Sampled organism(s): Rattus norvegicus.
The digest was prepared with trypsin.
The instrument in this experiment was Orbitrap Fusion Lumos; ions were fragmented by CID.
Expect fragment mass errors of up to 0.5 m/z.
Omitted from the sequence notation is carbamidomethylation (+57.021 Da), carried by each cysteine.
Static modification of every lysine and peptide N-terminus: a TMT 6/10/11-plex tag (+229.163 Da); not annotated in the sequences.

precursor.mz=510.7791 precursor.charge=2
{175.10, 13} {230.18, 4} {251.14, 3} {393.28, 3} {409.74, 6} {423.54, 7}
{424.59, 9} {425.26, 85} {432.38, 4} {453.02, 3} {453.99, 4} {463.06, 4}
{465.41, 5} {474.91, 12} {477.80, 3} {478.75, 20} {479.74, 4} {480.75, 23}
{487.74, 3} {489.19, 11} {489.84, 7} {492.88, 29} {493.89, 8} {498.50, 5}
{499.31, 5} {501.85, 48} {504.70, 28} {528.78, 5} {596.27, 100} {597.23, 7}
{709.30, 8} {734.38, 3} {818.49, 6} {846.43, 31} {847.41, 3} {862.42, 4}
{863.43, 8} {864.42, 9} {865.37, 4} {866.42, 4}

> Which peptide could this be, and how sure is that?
{"GHGDLHR": "fairly confident"}

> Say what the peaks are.
596.27 b4 | 425.26 y3 | 501.85 p-H2O^2+ | 846.43 b6 | 175.10 y1 | 709.30 b5 | 818.49 a6 | 734.38 y6 | 847.41 b6 iso1

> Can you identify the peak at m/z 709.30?
m/z 709.30 is labelled b5, which refers to the first 5 residues (GHGDL), charge 1+.

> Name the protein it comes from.
Zinc transporter SLC39A7 (Slc39a7, Q6MGB4), residues 30 to 36 (other genes whose proteins hold it: 1).